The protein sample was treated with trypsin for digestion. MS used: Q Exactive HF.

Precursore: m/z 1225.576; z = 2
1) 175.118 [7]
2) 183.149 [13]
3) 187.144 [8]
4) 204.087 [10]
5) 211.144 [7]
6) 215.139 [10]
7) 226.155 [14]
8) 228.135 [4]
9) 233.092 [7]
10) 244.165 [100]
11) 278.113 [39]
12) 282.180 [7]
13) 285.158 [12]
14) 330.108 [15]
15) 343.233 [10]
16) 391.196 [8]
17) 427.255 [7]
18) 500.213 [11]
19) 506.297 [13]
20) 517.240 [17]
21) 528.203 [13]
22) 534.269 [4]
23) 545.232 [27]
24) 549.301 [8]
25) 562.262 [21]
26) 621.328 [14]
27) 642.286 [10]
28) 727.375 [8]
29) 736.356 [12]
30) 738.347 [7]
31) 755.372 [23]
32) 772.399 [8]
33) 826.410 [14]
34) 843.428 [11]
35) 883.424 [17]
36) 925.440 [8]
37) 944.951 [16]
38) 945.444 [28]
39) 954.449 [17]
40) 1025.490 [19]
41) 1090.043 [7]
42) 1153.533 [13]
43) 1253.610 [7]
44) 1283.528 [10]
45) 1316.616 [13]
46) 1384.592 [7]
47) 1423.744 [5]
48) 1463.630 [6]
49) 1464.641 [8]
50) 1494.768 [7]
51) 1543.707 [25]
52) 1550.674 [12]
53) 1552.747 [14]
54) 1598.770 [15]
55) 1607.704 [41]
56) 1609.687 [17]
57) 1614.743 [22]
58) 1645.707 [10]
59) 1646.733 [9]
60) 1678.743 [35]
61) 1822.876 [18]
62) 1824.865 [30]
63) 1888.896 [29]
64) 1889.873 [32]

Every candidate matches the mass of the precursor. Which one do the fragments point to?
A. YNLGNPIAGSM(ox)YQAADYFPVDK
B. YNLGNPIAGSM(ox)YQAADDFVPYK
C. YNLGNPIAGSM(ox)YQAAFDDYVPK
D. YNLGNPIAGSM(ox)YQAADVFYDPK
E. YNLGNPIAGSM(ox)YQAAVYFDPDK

Selected: C, YNLGNPIAGSM(ox)YQAAFDDYVPK. Ion matches (b and y): 16 for A, 17 for B, 21 for C, 17 for D and 16 for E.

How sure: near certain
Fragment ions: 183.15 [int. PI-CO] | 211.14 [int. PI] | 226.16 [y2-H2O+] | 228.14 [int. NL] | 244.17 [y2+] | 278.11 [b2+] | 282.18 [int. PIA] | 285.16 [int. NLG] | 343.23 [y3+] | 391.20 [b3+] | 506.30 [y4+] | 534.27 [a5+] | 545.23 [b5-NH3+] | 562.26 [b5+] | 621.33 [y5+] | 642.29 [b6-NH3+] | 736.36 [y6+] | 755.37 [b7-NH3+] | 772.40 [b7+] | 826.41 [b8-NH3+] | 843.43 [b8+] | 883.42 [y7+] | 944.95 [y17++] | 945.44 [y17++ iso1] | 954.45 [y8+] | 1025.49 [y9+] | 1153.53 [y10+] | 1316.62 [y11+] | 1463.63 [y12+] | 1464.64 [y12+ iso1] | 1543.71 [y14-CH4SO+] | 1550.67 [y13+] | 1607.70 [y14+] | 1614.74 [y15-CH4SO+] | 1678.74 [y15+] | 1888.90 [y17+]